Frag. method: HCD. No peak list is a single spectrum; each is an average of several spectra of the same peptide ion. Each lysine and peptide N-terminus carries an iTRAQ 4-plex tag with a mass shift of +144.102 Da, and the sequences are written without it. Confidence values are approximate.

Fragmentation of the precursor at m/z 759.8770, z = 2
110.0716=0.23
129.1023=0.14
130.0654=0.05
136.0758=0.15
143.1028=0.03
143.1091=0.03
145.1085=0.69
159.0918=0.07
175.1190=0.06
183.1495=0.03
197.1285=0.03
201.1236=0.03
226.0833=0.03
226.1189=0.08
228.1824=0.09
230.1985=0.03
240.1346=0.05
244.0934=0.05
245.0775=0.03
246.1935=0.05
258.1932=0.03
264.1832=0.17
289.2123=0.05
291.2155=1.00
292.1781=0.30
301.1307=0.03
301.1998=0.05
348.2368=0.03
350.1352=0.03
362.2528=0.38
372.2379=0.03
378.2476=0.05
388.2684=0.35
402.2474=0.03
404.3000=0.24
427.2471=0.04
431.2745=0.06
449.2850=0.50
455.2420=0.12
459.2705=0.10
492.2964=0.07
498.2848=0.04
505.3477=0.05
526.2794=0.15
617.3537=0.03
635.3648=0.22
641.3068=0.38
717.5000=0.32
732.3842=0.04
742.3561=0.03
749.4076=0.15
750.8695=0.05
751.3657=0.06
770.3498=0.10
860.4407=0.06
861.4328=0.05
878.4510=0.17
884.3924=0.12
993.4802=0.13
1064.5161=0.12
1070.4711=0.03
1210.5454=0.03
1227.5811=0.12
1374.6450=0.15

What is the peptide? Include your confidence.
FYADENWSAK
ID confidence: firm

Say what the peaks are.
- 136.08: immonium Y
- 145.11: whole tag
- 159.09: immonium W
- 226.08: int EN-H2O
- 244.09: int EN
- 245.08: int DE
- 264.18: a1
- 291.22: y1
- 292.18: b1
- 301.13: int NW
- 350.14: int YAD
- 362.25: y2
- 427.25: a2
- 431.27: y3-H2O
- 449.29: y3
- 455.24: b2
- 498.28: a3
- 526.28: b3
- 617.35: y4-H2O
- 635.36: y4
- 641.31: b4
- 732.38: y5-NH3
- 742.36: a5
- 749.41: y5
- 750.87: precursor-H2O^2
- 751.37: precursor-NH3^2
- 770.35: b5
- 860.44: y6-H2O
- 861.43: y6-H2O iso1
- 878.45: y6
- 884.39: b6
- 993.48: y7
- 1064.52: y8
- 1070.47: b7
- 1227.58: y9

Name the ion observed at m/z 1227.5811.
The identity of the m/z 1227.5811 peak is y9: the last 9 residues (YADENWSAK), charge 1+.

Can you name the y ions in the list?
y1, y2, y3, y4, y5, y6, y7, y8 and y9.

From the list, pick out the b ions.
b1, b2, b3, b4, b5, b6 and b7.